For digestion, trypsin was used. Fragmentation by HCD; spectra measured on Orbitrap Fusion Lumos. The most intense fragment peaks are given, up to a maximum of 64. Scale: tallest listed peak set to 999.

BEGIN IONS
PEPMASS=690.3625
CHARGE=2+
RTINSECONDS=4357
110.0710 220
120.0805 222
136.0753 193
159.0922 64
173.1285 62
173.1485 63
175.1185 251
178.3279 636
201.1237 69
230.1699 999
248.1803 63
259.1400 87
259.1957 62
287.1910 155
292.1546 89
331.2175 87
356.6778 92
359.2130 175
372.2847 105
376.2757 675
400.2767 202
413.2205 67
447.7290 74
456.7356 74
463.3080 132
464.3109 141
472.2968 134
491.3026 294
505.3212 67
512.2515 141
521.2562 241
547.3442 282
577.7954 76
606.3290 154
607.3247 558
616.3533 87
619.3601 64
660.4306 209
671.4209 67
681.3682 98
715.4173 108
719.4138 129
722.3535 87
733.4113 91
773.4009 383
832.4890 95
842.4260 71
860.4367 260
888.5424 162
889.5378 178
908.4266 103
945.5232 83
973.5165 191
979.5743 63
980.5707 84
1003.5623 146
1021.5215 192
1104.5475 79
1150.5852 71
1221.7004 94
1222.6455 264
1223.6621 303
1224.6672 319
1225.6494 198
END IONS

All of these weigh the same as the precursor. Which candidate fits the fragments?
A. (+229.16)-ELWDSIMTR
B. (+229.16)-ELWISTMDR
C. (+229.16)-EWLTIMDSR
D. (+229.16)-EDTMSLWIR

The answer is A. The number of matched b and y ions is 11 for A, 6 for B, 5 for C and 3 for D.

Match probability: 0.99
Assignments: {"159.0922": "immonium W", "175.1185": "y1+", "230.1699": "tag ion", "259.1400": "y2-NH3+", "331.2175": "a1+", "359.2130": "b1+", "472.2968": "b2+", "607.3247": "y5+", "681.3682": "parent-H2O++", "722.3535": "y6+", "773.4009": "b4+", "842.4260": "b5-H2O+", "860.4367": "b5+", "908.4266": "y7+", "945.5232": "a6+", "973.5165": "b6+", "1021.5215": "y8+", "1104.5475": "b7+"}
Likely also present: (+229.16)-GLFIIDDK(+229.16) [z=2] - y1+ 376.2757, b2+ 400.2767, y2+ 491.3026, b3+ 547.3442, y3+ 606.3290, b4+ 660.4306, y4+ 719.4138, b6+ 888.5424, b7+ 1003.5623